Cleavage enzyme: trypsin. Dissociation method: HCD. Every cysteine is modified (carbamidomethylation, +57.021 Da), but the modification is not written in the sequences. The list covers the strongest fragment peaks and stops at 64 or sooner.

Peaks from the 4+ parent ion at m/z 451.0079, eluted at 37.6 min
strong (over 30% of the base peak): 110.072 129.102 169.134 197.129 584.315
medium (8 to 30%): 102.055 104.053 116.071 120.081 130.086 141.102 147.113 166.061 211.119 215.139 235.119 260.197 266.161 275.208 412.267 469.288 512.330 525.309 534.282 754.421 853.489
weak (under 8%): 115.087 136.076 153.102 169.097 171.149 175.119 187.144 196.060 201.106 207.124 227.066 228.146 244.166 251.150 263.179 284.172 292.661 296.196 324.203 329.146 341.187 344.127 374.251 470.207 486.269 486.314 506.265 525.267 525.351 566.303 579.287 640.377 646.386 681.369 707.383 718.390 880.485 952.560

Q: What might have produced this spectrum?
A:
1) ARLAGDPAPVVNDIHKK 99%

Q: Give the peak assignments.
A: H immonium (110.072), y1-H2O (129.102), y1-NH3 (130.086), internal PA-CO (141.102), y1 (147.113), internal PA (169.097), internal PV-CO (169.134), internal PV (197.129), b2-NH3 (211.119), b2 (228.146), internal IH (251.150), y4++ (263.179), internal HK (266.161), y2 (275.208), b6++ (292.661), internal PVV (296.196), b3-NH3 (324.203), internal VND (329.146), b7++ (341.187), b4 (412.267), b5 (469.288), internal PVVND (525.267), y9++ (525.309), y4 (525.351), b6-H2O (566.303), b6 (584.315), y5 (640.377), b7 (681.369), y6 (754.421), y7 (853.489), y8 (952.560)

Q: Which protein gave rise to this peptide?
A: Dystroglycan 1 (Dag1, Q62165), residues 608 to 624 (not unique: other genes encoding it, 1).